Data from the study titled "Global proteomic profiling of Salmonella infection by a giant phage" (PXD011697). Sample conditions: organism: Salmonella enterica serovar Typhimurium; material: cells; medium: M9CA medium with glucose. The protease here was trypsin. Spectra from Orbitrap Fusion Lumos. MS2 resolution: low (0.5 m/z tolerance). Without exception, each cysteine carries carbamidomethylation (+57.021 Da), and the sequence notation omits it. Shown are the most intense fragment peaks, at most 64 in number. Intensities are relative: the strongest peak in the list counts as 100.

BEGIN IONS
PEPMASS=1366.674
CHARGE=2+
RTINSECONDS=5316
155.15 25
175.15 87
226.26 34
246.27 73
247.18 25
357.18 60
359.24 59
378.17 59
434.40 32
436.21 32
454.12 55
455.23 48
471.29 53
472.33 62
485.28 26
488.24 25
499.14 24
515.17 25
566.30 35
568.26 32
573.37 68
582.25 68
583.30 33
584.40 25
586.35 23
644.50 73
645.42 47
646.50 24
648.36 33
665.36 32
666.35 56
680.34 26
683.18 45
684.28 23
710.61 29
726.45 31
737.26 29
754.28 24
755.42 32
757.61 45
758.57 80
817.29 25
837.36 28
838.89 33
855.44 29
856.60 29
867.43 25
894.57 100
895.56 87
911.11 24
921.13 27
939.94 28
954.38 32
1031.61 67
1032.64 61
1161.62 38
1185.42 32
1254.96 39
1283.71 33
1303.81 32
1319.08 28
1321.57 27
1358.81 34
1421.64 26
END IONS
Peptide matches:
  PAGPMQTATTLDEVCEHHLATLLAR (98%)
Modified residues: only the fixed ones
Theoretical neutral mass: 2731.3422 Da
Cleavages seen: 16 of 24
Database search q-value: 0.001
Observed mass: 2731.333 Da
Residues whose order the peaks leave open: P1-G3, P4-M5, T10-E13, V14-E16
Identified fragments:
- y1, 175.15
- b3, 226.26
- y2, 246.27
- y3, 359.24
- b5-18, 436.21
- b5, 454.12
- y4, 472.33
- y5, 573.37
- b6, 582.25
- b6+i, 583.30
- y6, 644.50
- b7-18, 665.36
- b7, 683.18
- b7+i, 684.28
- y12(2+), 710.61
- b8-17, 737.26
- b8, 754.28
- y7, 757.61
- b9-18, 837.36
- b9, 855.44
- y8, 894.57
- y16(2+), 939.94
- y9, 1031.61